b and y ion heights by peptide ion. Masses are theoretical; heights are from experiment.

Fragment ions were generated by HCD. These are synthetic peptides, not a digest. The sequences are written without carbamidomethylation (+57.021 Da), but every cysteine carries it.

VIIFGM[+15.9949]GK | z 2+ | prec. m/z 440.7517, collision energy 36
147.1128	51	y1
204.1343	59	y2
213.1598	93	b2
351.1697	29	y3
408.1911	89	y4
555.2595	100	y5
668.3436	57	y6
781.4277	6	y7

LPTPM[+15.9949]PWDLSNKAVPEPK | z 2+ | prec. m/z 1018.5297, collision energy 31
147.1128	18	y1
211.1441	16	b2
244.1656	100	y2
312.1918	9	b3
470.2609	73	y4
556.2800	11	b5
569.3293	10	y5
640.3665	6	y6
692.3670	8	y12²⁺
734.3687	6	b13²⁺
740.8934	35	y13²⁺
862.9374	40	y15²⁺
913.4613	10	y16²⁺
969.5364	6	y9
1082.6205	16	y10
1197.6473	6	y11
1480.7794	38	y13
1566.7985	16	b14

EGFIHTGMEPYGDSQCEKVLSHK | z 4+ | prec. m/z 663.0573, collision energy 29
147.1128	12	y1
187.0713	11	b2
284.1717	5	y2
371.2037	7	y3
484.2878	5	y4
501.7211	4	b9²⁺
517.5804	4	y13³⁺
549.9313	89	y14³⁺
564.7952	4	y9²⁺
584.2827	6	b5
608.3112	29	y10²⁺
665.8246	9	y11²⁺
685.3304	18	b6
694.3354	89	y12²⁺
760.3417	11	b20³⁺
775.8670	56	y13²⁺
824.3934	100	y14²⁺
840.7264	4	y22³⁺
873.3923	10	b8
954.4349	4	y16²⁺
1002.4349	25	b9
1387.6635	4	y12

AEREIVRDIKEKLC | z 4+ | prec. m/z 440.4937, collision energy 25
179.0485	4	y1
201.0870	1	b2
243.6190	1	b4²⁺
292.1326	1	y2
323.8419	1	b8³⁺
339.1862	5	y5²⁺
357.1881	1	b3
395.7282	52	y6²⁺
404.2349	1	b10³⁺
420.2275	1	y3
425.2481	1	y10³⁺
427.7458	1	b7²⁺
447.2491	1	b11³⁺
485.2592	100	b8²⁺
489.9474	1	b12³⁺
520.2960	1	y12³⁺
527.6422	5	b13³⁺
541.8013	4	b9²⁺
549.2701	9	y4
563.3102	2	y13³⁺
580.8264	1	y9²⁺
599.3148	1	b5
605.8488	1	b10²⁺
670.3701	1	b11²⁺
677.3651	3	y5
698.3832	1	b6
734.4175	1	b12²⁺

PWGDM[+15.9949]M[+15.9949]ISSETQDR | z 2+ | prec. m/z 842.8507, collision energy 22
175.1190	36	y1
284.1393	77	b2
456.1878	100	b4
519.2521	35	y4
735.3268	15	y6
794.3243	85	y13²⁺
822.3588	85	y7
863.3427	53	b7
935.4429	14	y8
950.3746	17	b8
1229.5137	68	y10
1401.5620	63	y12

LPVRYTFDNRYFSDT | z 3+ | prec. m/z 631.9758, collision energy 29
120.0655	55	y1
211.1441	84	b2
235.0925	25	y2
322.1245	6	y3
365.7159	2	b6²⁺
713.3673	14	b11²⁺
786.9016	28	b12²⁺
792.8575	4	y12²⁺
830.4175	34	b13²⁺
842.3917	25	y13²⁺
887.9310	100	b14²⁺
890.9181	85	y14²⁺
902.4003	12	y7
992.5200	21	b8
1017.4272	8	y8

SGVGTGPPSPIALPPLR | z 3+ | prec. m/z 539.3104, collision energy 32
145.0608	7	b2
175.1190	8	y1
241.6579	18	y4²⁺
244.1292	11	b3
301.1506	3	b4
385.2558	9	y3
402.1983	2	b5
438.7869	1	y8²⁺
459.2198	1	b6
482.3029	100	y9²⁺
482.3085	100	y4
579.3557	12	y11²⁺
595.3926	16	y5
607.8664	1	y12²⁺
653.3253	2	b8
658.3903	2	y13²⁺
666.4297	28	y6
686.9010	7	y14²⁺
779.5138	11	y7
876.5665	10	y8
950.4942	1	b11
963.5986	2	y9
1021.5313	2	b12
1060.6514	5	y10

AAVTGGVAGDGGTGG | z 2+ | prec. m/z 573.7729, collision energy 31
133.0608	100	y2
143.0815	39	b2
234.1084	33	y3
242.1499	54	b3
291.1299	7	y4
343.1976	43	b4
348.1514	11	y5
457.2405	46	b6
520.1998	30	y7
556.3090	40	b7
591.2369	54	y8
627.3461	15	b8
799.3945	10	b10
913.4374	15	b12
1014.4850	11	b13

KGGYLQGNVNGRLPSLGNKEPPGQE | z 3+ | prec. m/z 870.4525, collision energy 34
136.0744	13	imm Y
148.0604	8	y1
186.1237	5	b2
243.1452	3	b3
276.1190	5	y2
333.1405	4	y3
406.2085	8	b4
430.1932	24	y4
519.2925	6	b5
527.2460	100	y5
622.8284	4	b12²⁺
679.3704	3	b13²⁺
913.4870	4	b18²⁺
917.4839	4	b9
977.5345	7	b19²⁺
1042.0558	8	b20²⁺

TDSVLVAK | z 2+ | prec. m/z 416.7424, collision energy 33
147.1128	78	y1
217.0819	100	b2
218.1499	38	y2
317.2183	27	y3
430.3024	23	y4
529.3708	13	y5
616.4028	36	y6
731.4298	22	y7

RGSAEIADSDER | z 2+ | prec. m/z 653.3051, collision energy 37
175.1190	24	y1
214.1299	1	b2
301.1619	1	b3
304.1616	100	y2
307.6665	1	b6²⁺
343.1850	1	b7²⁺
372.1990	1	b4
400.6985	1	b8²⁺
419.1885	1	y3
501.2416	11	b5
506.2205	19	y4
614.3256	6	b6
621.2474	2	y5
685.3628	5	b7
692.2845	3	y6
800.3897	26	b8
805.3687	4	y7
887.4218	3	b9
934.4113	1	y8
1002.4487	39	b10
1005.4484	1	y9
1092.4803	1	y10
1131.4912	3	b11
1149.5018	5	y11

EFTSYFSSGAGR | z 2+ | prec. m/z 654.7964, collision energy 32
175.1190	4	y1
232.1404	4	y2
277.1183	17	b2
303.1775	2	y3
360.1990	10	y4
378.1660	4	b3
422.7010	1	y8²⁺
447.2310	15	y5
465.1980	1	b4
534.2631	61	y6
628.2613	2	b5
681.3315	100	y7
844.3948	48	y8
931.4268	50	y9
1032.4745	49	y10
1179.5430	1	y11

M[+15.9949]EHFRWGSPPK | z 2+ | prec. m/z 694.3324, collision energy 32
147.1128	25	y1
244.1656	38	y2
341.2183	100	y3
524.2269	25	b8²⁺
556.2934	21	y9²⁺
974.5207	17	y8
1047.4465	21	b8